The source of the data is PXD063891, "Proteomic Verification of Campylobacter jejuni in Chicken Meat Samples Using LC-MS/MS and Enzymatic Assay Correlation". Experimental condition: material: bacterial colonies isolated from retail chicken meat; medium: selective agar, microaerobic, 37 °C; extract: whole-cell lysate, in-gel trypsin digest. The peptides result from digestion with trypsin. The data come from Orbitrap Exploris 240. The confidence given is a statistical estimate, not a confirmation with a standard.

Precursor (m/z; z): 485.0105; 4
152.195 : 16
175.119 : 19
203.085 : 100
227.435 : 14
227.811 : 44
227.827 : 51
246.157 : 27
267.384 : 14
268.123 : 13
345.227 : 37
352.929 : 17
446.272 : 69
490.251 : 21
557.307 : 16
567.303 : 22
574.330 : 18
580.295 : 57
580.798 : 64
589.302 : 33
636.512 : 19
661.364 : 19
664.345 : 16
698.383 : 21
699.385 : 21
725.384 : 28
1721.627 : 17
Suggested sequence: IAERLDHSGPTVSQTVAR
Confidence: 99%
Alternatives: -
Peaks accounted for:
446.272 y4
580.798 b11-H2O++ isotope
580.295 b11-H2O++
345.227 y3
589.302 b11++
246.157 y2
490.251 b9++
698.383 b6
175.119 y1
661.364 y6
574.330 y5
557.307 y5-NH3